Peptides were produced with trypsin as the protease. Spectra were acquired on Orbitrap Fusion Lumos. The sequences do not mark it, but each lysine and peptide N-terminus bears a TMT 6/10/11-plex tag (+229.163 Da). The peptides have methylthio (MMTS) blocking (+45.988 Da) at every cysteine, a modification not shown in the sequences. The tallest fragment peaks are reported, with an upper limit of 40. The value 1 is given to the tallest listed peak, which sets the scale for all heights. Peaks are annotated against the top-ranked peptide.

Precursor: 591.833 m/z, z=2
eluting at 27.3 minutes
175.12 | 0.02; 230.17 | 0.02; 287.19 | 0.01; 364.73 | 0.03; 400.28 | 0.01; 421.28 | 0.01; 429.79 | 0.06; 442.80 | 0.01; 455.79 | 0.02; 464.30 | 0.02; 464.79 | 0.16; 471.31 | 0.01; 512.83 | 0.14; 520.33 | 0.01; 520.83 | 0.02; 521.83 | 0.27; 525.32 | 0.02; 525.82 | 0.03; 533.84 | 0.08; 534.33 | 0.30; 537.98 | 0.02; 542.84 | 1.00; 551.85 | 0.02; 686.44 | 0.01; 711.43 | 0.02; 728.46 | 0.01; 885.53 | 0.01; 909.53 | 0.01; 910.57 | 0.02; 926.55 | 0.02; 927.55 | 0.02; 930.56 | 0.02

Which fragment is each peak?
542.84: parent-H3PO4^2, 364.73: b5^2, 230.17: cleaved tag, 910.57: b7-H3PO4, 455.79: b7-H3PO4^2, 175.12: y1, 711.43: b5-NH3, 400.28: b2, 728.46: b5, 471.31: b3, 421.28: b6^2, 287.19: b1

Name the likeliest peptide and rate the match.
1. GIATRLS[Phospho]R (99%)

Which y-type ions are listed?
y1.

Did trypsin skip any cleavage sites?
The sequence shows 1: after R5.